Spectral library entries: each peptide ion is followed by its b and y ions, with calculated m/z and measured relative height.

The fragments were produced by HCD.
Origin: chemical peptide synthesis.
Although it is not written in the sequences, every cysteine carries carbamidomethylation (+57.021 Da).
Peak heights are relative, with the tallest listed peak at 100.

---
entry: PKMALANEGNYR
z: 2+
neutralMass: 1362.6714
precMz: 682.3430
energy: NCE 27
data:
  1138.531: 100  # y10+
  823.369: 61  # y7+
  226.155: 52  # b2+
  1007.490: 48  # y9+
  633.817: 39  # y11++
  936.453: 39  # y8+
  752.332: 29  # y6+
  357.195: 22  # b3+
  541.317: 22  # b5+
  612.354: 14  # b6+
  428.233: 13  # b4+
  509.247: 12  # y4+
  638.289: 11  # y5+
  855.439: 4  # b8+
  175.119: 4  # y1+
  1266.626: 3  # y11+
  338.182: 3  # y2+

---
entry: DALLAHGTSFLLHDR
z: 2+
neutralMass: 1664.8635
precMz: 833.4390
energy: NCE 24
data:
  1045.542: 100  # y9+
  591.804: 83  # y10++
  1182.601: 77  # y10+
  627.323: 62  # y11++
  683.865: 53  # y12++
  621.336: 50  # b6+
  300.155: 48  # b3+
  1253.639: 45  # y11+
  775.926: 36  # y14++
  175.119: 31  # y1+
  413.239: 28  # b4+
  484.277: 28  # b5+
  740.407: 23  # y13++
  427.205: 19  # y3+
  988.521: 19  # y8+
  1239.673: 17  # b12+
  887.473: 17  # y7+
  1491.759: 13  # b14+
  540.289: 13  # y4+
  678.357: 10  # b7+
  779.405: 10  # b8+
  1366.723: 10  # y12+
  1126.589: 10  # b11+
  800.441: 10  # y6+
  290.146: 7  # y2+
  653.373: 7  # y5+
  187.071: 6  # b2+
  866.437: 5  # b9+
  1376.732: 5  # b13+
  1013.505: 5  # b10+

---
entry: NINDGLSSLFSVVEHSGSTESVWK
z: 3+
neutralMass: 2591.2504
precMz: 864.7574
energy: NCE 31
data:
  1183.069: 100  # y22++
  228.134: 88  # b2+
  983.481: 81  # y18++
  333.192: 49  # y2+
  1068.534: 45  # y20++
  1126.047: 35  # y21++
  1117.527: 32  # y10+
  939.965: 29  # y17++
  980.468: 29  # y9+
  839.907: 28  # y15++
  1345.638: 26  # y12+
  1246.570: 22  # y11+
  896.449: 20  # y16++
  1531.739: 18  # y14+
  519.293: 17  # y4+
  147.113: 15  # y1+
  893.436: 14  # y8+
  1040.023: 13  # y19++
  766.373: 12  # y14++
  514.226: 11  # b5+
  342.177: 11  # b3+
  627.310: 9  # b6+
  457.204: 9  # b4+
  1678.807: 9  # y15+
  673.323: 9  # y12++
  1444.707: 8  # y13+
  432.261: 6  # y3+
  722.857: 6  # y13++
  749.383: 5  # y6+
  714.342: 5  # b7+
  648.335: 5  # y5+
  836.415: 4  # y7+

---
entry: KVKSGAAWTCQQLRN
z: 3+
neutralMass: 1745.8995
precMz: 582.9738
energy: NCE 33
data:
  818.394: 100  # y6+
  658.363: 87  # y5+
  919.441: 72  # y7+
  133.061: 68  # y1+
  402.246: 52  # y3+
  530.305: 50  # y4+
  289.162: 42  # y2+
  828.473: 31  # b8+
  414.740: 14  # b8++
  409.701: 14  # y6++
  465.264: 11  # b9++
  228.171: 11  # b2+
  356.266: 10  # b3+
  929.520: 10  # b9+
  460.224: 9  # y7++
  760.375: 9  # y13++
  609.308: 7  # b11++
  545.279: 6  # b10++

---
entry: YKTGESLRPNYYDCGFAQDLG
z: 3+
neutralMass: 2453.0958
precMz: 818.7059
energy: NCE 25
data:
  1133.497: 100  # b19++
  976.436: 89  # b16++
  902.902: 73  # b15++
  1011.954: 60  # b17++
  189.123: 20  # y2+
  1075.984: 18  # b18++
  794.376: 16  # b13++
  874.391: 15  # b14++
  292.166: 12  # b2+
  736.862: 12  # b12++
  935.495: 8  # b8+
  655.330: 7  # b11++
  1002.941: 7  # y17++
  432.209: 6  # y4+
  304.150: 5  # y3+
  894.904: 4  # y15++
  468.251: 4  # b8++
  779.393: 4  # b7+
  573.799: 4  # b10++
  1587.744: 3  # b13+
  393.213: 3  # b3+
  650.314: 3  # y6+

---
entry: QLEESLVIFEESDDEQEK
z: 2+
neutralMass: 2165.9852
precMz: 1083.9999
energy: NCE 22
data:
  1255.496: 100  # y10+
  1368.580: 93  # y11+
  799.420: 57  # b7+
  1108.428: 40  # y9+
  1467.649: 38  # y12+
  912.504: 34  # b8+
  979.385: 26  # y8+
  850.342: 23  # y7+
  700.351: 19  # b6+
  500.235: 13  # b4+
  242.150: 11  # b2+
  1580.733: 11  # y13+
  587.267: 6  # b5+
  533.257: 6  # y4+
  371.193: 5  # b3+
  648.284: 5  # y5+
  1059.572: 5  # b9+
  404.214: 5  # y3+
  763.310: 4  # y6+
  276.155: 3  # y2+
  147.113: 3  # y1+

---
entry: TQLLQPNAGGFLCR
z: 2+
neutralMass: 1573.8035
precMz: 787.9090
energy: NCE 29
data:
  991.478: 100  # y9+
  230.114: 52  # b2+
  343.198: 51  # b3+
  1119.536: 22  # y10+
  175.119: 18  # y1+
  1232.620: 15  # y11+
  456.282: 15  # b4+
  709.345: 9  # y6+
  1345.704: 8  # y12+
  780.382: 7  # y7+
  496.243: 7  # y9++
  894.425: 6  # y8+
  652.324: 5  # y5+
  584.340: 5  # b5+

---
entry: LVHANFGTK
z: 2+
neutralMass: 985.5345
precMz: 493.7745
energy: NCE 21
data:
  387.698: 100  # y7++
  774.389: 13  # y7+
  637.330: 10  # y6+
  437.233: 9  # y8++
  350.219: 8  # b3+
  213.160: 6  # b2+
  566.293: 2  # y5+
  147.113: 1  # y1+
  421.256: 1  # b4+
  840.436: 1  # b8+
  452.250: 1  # y4+
  248.160: 1  # y2+
  305.182: 1  # y3+
  739.389: 1  # b7+
  873.458: 1  # y8+
  535.299: 1  # b5+
  682.367: 1  # b6+
  420.722: 1  # b8++

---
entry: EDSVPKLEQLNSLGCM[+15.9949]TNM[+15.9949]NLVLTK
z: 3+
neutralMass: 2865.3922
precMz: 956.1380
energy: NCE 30
data:
  361.245: 100  # y3+
  248.160: 80  # y2+
  460.313: 39  # y4+
  147.113: 31  # y1+
  332.109: 30  # b3+
  1413.653: 24  # y12+
  1049.566: 23  # y9+
  948.518: 17  # y8+
  670.838: 14  # b12++
  1026.510: 12  # b9+
  834.475: 12  # y7+
  1196.601: 12  # y10+
  678.820: 10  # y11++
  1139.594: 10  # b10+
  245.077: 10  # b2+
  598.804: 10  # y10++
  1356.632: 10  # y11+
  1253.637: 9  # b11+
  898.452: 9  # b8+
  431.177: 8  # b4+
  1218.618: 8  # y21++
  1453.753: 8  # b13+
  573.397: 8  # y5+
  687.440: 8  # y6+
  769.409: 7  # b7+

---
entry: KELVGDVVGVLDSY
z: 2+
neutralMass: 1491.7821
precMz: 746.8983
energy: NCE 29
data:
  996.572: 100  # b10+
  269.113: 89  # y2+
  897.504: 56  # b9+
  840.483: 54  # b8+
  182.081: 50  # y1+
  1109.656: 38  # b11+
  1224.683: 30  # b12+
  741.414: 28  # b7+
  497.224: 20  # y4+
  470.297: 20  # b4+
  384.140: 18  # y3+
  498.790: 15  # b10++
  642.346: 14  # b6+
  449.256: 13  # b9++
  752.383: 9  # y7+
  653.314: 9  # y6+
  656.361: 8  # b13++
  258.145: 6  # b2+
  1311.715: 6  # b13+
  612.845: 4  # b12++
  555.332: 4  # b11++
  420.745: 2  # b8++
  596.293: 2  # y5+
  851.451: 1  # y8+
  1023.499: 1  # y10+
  1122.568: 1  # y11+

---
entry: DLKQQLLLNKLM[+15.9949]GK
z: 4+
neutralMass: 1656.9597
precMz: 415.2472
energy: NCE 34
data:
  410.241: 100  # y7++
  147.113: 89  # y1+
  353.699: 72  # y6++
  466.784: 65  # y8++
  464.254: 61  # y4+
  706.392: 61  # y6+
  351.170: 45  # y3+
  613.330: 44  # b5+
  592.349: 42  # y5+
  485.272: 31  # b4+
  204.134: 29  # y2+
  229.118: 28  # b2+
  357.213: 24  # b3+
  243.140: 18  # b4++
  819.476: 17  # y7+
  477.290: 11  # y12+++
  296.678: 10  # y5++
  726.414: 9  # b6+
  307.169: 8  # b5++
  523.326: 7  # y9++
  651.384: 4  # y11++
  932.560: 2  # y8+
  363.711: 2  # b6++
  311.525: 2  # y8+++

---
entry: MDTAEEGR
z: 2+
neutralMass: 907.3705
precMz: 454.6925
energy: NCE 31
data:
  662.310: 100  # y6+
  777.337: 87  # y7+
  561.263: 48  # y5+
  490.226: 45  # y4+
  247.075: 42  # b2+
  361.183: 19  # y3+
  232.140: 16  # y2+
  348.122: 11  # b3+
  175.119: 7  # y1+
  331.659: 2  # y6++
  281.135: 2  # y5++